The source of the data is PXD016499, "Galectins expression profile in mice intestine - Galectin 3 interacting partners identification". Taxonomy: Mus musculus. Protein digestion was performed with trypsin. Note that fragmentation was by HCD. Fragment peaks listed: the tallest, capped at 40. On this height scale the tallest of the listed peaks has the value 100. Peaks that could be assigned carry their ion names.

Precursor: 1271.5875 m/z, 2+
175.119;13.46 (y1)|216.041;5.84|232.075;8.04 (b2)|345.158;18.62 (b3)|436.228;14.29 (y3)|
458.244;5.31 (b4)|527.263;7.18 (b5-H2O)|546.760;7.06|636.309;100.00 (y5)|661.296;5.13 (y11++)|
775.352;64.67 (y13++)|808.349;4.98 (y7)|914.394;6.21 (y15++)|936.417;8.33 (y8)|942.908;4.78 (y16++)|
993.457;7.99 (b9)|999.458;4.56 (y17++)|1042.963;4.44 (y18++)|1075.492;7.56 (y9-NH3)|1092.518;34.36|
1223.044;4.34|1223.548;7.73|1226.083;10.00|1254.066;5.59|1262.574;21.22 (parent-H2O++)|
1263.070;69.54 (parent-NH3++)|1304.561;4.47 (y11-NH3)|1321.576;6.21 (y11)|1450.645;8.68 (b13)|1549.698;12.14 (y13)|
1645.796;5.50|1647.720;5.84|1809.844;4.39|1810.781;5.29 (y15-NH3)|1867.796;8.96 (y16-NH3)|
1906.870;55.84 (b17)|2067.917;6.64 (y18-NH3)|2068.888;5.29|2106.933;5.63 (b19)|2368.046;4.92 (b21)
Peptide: AC(cam)LISLGYDVENDRQGDAEFNR - near certain
Elemental formula: C106H164N32O39S
Calculated mass: 2541.1554 Da
Mass error: +2.0 ppm
Share of listed intensity explained: 84%
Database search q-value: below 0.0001
Protein's organism: Mus musculus
Measured neutral mass: 2541.160 Da